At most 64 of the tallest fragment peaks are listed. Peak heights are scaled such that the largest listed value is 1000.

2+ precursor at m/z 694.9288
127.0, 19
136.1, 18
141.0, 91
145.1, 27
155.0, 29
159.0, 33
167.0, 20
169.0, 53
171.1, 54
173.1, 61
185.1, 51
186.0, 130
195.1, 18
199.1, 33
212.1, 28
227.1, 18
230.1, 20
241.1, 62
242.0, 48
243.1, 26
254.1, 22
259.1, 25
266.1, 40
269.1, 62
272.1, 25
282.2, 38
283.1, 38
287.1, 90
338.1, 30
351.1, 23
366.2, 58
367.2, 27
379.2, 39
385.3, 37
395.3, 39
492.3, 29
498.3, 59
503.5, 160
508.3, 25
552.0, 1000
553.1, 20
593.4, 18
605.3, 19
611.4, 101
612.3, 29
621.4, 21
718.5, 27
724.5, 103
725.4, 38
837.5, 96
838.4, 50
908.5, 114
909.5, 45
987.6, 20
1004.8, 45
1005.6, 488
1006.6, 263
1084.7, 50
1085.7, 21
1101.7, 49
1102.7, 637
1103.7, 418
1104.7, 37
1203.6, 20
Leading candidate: GGATPPALLLLLSR[Label:13C(6)15N(4)] (0.99)
PTMs: a heavy SILAC label on R14 | Mass error: +0.3 ppm | Intensity explained: 77% | Bonds covered: 11 of 13 | Protein: Vacuolar protein sorting-associated protein 51 homolog (VPS51, Q9UID3) | Taxon: Homo sapiens | Measured neutral mass: 1387.843 Da | Order taken from the database: G1-A3
Fragment matches: 167.0 is y1-H2O | 185.1 is y1 | 186.0 is b3 | 254.1 is y2-H2O | 259.1 is a4 | 269.1 is b4-H2O | 272.1 is y2 | 287.1 is b4 | 366.2 is b5-H2O | 385.3 is y3 | 498.3 is y4 | 503.5 is y9++ | 552.0 is y10++ | 611.4 is y5 | 612.3 is y5 13C | 724.5 is y6 | 725.4 is y6 13C | 837.5 is y7 | 838.4 is y7 13C | 908.5 is y8 | 909.5 is y8 13C | 987.6 is y9-H2O | 1005.6 is y9 | 1006.6 is y9 13C | 1084.7 is y10-H2O | 1102.7 is y10 | 1103.7 is y10 13C | 1203.6 is y11

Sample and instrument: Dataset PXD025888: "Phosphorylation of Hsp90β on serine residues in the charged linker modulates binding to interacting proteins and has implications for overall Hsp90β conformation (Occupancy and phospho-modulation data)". The biological material was derived from Homo sapiens. The mass spectrometer used for acquisition was Orbitrap Fusion. Fragments were measured at unit resolution, so match them within 0.5 m/z.